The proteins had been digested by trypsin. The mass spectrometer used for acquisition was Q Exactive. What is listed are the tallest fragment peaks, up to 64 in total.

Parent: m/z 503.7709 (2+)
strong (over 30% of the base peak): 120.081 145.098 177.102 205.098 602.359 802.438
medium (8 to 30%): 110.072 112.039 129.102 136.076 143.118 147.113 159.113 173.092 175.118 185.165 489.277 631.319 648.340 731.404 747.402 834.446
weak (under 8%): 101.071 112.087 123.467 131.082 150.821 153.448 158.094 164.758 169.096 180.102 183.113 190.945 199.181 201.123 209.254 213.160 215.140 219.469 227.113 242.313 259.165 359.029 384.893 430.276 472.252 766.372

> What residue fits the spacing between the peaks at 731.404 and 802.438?
A difference of 71.034 is observed; it matches alanine (A), residue mass 71.037.

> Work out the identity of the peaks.
- immonium R-NH3, 112.087
- immonium F, 120.081
- y1-NH3, 158.094
- y1, 175.118
- a2, 177.102
- TV-H2O internal, 183.113
- TV internal, 201.123
- b2, 205.098
- y4-NH3, 472.252
- y4, 489.277
- y5, 602.359
- y6, 731.404
- y7, 802.438

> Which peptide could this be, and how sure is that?
1. GFAELNTVR 99%

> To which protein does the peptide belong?
ABC-type multidrug/protein/lipid transportsystem, ATPase component (mdlB12, S6A8W2, Treponema pedis), residues 288 to 296.

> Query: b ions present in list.
b2.